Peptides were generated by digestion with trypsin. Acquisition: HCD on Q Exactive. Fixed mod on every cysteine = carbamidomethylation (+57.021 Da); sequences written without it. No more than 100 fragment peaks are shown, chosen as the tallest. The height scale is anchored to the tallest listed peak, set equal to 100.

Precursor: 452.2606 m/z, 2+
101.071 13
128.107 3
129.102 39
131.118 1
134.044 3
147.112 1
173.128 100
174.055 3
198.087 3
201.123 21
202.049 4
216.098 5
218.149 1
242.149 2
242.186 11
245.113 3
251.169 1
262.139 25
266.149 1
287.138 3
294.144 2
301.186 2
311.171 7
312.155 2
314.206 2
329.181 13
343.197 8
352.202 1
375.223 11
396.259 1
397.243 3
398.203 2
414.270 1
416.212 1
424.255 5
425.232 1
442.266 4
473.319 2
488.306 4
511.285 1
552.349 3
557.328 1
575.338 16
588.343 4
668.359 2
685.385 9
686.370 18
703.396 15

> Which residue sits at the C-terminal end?
Aspartate, i.e. D.

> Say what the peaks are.
Imm-Q 101.071
y1 134.044
a2 173.128
int(QS-18) 198.087
b2 201.123
int(QS) 216.098
int(LQ) 242.149
int(LK) 242.186
y2-17 245.113
y2 262.139
a3 301.186
b3-18 311.171
b3-17 312.155
int(SLL) 314.206
b3 329.181
y6-18^2+ 343.197
y6^2+ 352.202
y3 375.223
b4-18 398.203
b4 416.212
int(LQSL) 442.266
y4 488.306
b5-18 511.285
y5-18 557.328
y5 575.338
y6-18 685.385
y6-17 686.370
y6 703.396

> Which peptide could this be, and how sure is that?
SLQSLLKD (99%)